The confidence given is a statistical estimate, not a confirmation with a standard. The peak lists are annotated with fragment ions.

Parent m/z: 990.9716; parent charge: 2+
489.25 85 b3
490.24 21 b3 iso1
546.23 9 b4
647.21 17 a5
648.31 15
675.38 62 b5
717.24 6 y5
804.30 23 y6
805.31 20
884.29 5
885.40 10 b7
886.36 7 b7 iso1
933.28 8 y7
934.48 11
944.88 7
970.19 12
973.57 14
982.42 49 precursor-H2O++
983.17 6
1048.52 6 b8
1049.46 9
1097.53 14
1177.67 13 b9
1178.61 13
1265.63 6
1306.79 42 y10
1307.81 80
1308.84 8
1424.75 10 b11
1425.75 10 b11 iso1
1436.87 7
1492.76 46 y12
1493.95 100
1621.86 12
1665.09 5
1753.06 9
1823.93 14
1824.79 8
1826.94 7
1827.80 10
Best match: (tmt)-SGDGEPLYESC(cam)PVWR (confidence 99%)
Molecular formula: C84[13C]4H130N21[15N]O28S
Monoisotopic mass: 1979.9250 Da
Intensity explained: 52%
Bond coverage: 8 of 14
Source protein: CRE-TAG-53 protein (PAPYR_2922, A0ABQ8UND7)
Location: 369-383
Taxon: Paratrimastix pyriformis
Observed mass: 1979.929 Da
Cleavage: one end was not made by the enzyme
Stretches of unproven order: S1-D3, P6-L7, P12-R15

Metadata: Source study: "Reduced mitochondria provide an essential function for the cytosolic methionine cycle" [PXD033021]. Origin (species): Paratrimastix pyriformis. enzyme=trypsin. Precursors were fragmented using CID; instrument: Orbitrap Fusion. MS2 resolution: low (0.5 m/z tolerance).